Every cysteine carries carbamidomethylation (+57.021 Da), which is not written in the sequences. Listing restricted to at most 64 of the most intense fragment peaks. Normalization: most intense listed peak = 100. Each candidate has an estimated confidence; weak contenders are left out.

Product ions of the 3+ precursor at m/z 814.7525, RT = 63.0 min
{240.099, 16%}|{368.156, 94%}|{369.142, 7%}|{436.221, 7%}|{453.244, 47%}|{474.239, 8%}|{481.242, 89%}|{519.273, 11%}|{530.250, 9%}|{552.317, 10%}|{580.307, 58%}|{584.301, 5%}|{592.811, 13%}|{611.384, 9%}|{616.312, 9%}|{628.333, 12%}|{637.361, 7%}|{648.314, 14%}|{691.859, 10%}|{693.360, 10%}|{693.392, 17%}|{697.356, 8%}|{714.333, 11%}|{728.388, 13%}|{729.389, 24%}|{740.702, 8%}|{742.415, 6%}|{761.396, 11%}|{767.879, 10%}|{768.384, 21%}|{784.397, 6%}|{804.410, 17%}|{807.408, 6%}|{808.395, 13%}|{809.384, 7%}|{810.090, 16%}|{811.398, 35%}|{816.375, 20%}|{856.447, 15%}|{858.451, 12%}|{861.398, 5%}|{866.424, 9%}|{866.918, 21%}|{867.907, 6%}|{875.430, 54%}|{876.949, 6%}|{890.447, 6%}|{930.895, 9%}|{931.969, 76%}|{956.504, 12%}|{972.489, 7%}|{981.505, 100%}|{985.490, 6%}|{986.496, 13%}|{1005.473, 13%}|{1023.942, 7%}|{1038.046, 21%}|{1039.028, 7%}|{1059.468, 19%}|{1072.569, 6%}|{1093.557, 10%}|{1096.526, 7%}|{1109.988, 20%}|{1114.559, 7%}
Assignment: [-18.0106]-EQQIVIQSSGGLSKDEIENMVR (confidence 75%)
Precursor neutral mass: 2441.236 Da
Ion assignments:
{240.099, 16%} "b2"|{368.156, 94%} "b3"|{369.142, 7%} "?"|{436.221, 7%} "?"|{453.244, 47%} "a4"|{474.239, 8%} "?"|{481.242, 89%} "b4"|{519.273, 11%} "y4"|{530.250, 9%} "?"|{552.317, 10%} "a5"|{580.307, 58%} "b5"|{584.301, 5%} "?"|{592.811, 13%} "?"|{611.384, 9%} "?"|{616.312, 9%} "?"|{628.333, 12%} "?"|{637.361, 7%} "?"|{648.314, 14%} "y5"|{691.859, 10%} "?"|{693.360, 10%} "?"|{693.392, 17%} "b6"|{697.356, 8%} "?"|{714.333, 11%} "?"|{728.388, 13%} "?"|{729.389, 24%} "?"|{740.702, 8%} "?"|{742.415, 6%} "?"|{761.396, 11%} "y6"|{767.879, 10%} "y14(2+)"|{768.384, 21%} "b15-NH3(2+)"|{784.397, 6%} "?"|{804.410, 17%} "?"|{807.408, 6%} "?"|{808.395, 13%} "?"|{809.384, 7%} "?"|{810.090, 16%} "?"|{811.398, 35%} "y15(2+)"|{816.375, 20%} "?"|{856.447, 15%} "?"|{858.451, 12%} "?"|{861.398, 5%} "?"|{866.424, 9%} "y16-H2O(2+)"|{866.918, 21%} "y16-NH3(2+)"|{867.907, 6%} "?"|{875.430, 54%} "y16(2+)"|{876.949, 6%} "?"|{890.447, 6%} "y7"|{930.895, 9%} "?"|{931.969, 76%} "y17(2+)"|{956.504, 12%} "?"|{972.489, 7%} "y18-H2O(2+)"|{981.505, 100%} "y18(2+)"|{985.490, 6%} "?"|{986.496, 13%} "?"|{1005.473, 13%} "y8"|{1023.942, 7%} "?"|{1038.046, 21%} "y19(2+)"|{1039.028, 7%} "?"|{1059.468, 19%} "?"|{1072.569, 6%} "?"|{1093.557, 10%} "y20-NH3(2+)"|{1096.526, 7%} "?"|{1109.988, 20%} "?"|{1114.559, 7%} "?"

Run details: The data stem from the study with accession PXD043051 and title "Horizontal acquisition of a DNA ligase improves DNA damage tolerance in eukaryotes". Derived from Adineta vaga. The sample: material: whole animal soluble protein extract. The proteins were cleaved with trypsin. Note that the instrument was timsTOF Pro.